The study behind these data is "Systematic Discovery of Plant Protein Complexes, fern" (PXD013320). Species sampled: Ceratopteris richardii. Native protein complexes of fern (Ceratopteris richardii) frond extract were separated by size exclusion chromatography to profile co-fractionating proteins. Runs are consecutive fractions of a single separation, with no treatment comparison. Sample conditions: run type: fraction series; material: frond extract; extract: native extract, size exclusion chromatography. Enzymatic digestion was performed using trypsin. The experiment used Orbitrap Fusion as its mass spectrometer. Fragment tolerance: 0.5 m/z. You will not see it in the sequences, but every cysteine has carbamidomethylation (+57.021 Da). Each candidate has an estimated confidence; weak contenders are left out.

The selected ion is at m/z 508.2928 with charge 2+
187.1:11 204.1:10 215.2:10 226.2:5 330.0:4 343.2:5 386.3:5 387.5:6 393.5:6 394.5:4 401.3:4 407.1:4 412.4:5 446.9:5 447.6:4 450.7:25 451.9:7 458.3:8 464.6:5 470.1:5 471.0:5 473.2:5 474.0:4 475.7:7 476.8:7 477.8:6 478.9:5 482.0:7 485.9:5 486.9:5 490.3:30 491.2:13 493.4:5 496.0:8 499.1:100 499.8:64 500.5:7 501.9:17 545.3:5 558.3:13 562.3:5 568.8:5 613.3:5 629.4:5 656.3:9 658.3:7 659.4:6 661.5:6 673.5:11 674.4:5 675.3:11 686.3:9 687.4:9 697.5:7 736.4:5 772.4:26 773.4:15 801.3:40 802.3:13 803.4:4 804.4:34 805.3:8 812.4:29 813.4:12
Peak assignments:
204.1 y2 +GK
545.3 y5 +LLD
673.5 y6 +Q
772.4 y7 +V
450.7 y8^2 +K
343.2 b3 +DKV
697.5 b6 +QLL
812.4 b7 +D
187.1 y2-17
656.3 y6-17
226.2 b2-18
499.1 p-18^2
674.4 y6 M+1
773.4 y7 M+1
813.4 b7 M+1
Possible peptides:
- DKVQLLDGK (98%)
PTMs: none | Formula: C44H78N12O15 | Calculated mass: 1014.5710 Da | Precursor mass error: +0.1 ppm | Backbone bonds with an ion: 6 of 8 | Protein: Sucrose-phosphatase (KP509_13G044300, A0A8T2TF24) | Taxon: Ceratopteris richardii | Measured neutral mass: 1014.571 Da | Order not fixed by the main ion series: G8-K9